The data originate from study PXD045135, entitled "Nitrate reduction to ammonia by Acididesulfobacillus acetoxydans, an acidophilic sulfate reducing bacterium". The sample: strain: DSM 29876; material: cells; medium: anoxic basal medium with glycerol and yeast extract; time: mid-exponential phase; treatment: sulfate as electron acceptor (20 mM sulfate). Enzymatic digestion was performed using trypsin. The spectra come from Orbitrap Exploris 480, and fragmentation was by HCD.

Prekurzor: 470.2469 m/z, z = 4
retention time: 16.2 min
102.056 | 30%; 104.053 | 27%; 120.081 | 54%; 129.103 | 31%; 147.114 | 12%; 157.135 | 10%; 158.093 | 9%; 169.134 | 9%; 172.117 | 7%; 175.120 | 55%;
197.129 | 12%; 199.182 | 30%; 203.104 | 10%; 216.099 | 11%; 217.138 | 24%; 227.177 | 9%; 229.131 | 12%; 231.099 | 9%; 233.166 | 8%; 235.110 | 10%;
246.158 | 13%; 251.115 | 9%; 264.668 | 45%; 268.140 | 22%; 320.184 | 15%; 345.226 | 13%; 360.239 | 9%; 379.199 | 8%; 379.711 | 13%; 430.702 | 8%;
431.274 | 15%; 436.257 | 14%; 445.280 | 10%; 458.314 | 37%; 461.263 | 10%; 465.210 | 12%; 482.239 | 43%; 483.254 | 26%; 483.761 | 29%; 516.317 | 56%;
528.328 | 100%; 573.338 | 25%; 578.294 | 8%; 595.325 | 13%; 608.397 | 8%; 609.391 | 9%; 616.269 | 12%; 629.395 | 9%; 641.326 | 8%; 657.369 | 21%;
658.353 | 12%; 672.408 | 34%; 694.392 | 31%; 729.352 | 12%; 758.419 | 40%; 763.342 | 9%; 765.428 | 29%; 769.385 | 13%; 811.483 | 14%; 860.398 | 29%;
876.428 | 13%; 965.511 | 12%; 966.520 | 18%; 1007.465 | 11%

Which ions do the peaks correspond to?
175.12 → y_1 +R
360.24 → y_3 +GK
431.27 → y_4 +A
528.33 → y_5 +P
264.67 → y_5 2+
657.37 → y_6 +E
758.42 → y_7 +T
379.71 → y_7 2+
436.26 → y_8 2+ +L
860.40 → b_7
430.70 → b_7 2+
1007.47 → b_8 +F
158.09 → y_1-NH3
320.18 → y_6-H2O 2+
217.14 → a_2
102.06 → imm(E)
104.05 → imm(M)
120.08 → imm(F)

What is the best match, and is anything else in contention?
- MIRQESDFLTEPAGKR (confident)

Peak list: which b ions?
b7 and b8.

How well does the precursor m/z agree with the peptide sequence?
The computed m/z is 470.2439; the error is therefore +6.4 ppm.

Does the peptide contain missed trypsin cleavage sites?
The missed-cleavage count is 2, with no cut after R3 and K15.

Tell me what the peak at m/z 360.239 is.
The signal at m/z 360.239 corresponds to y_3, namely the last 3 residues (GKR), charge 1+.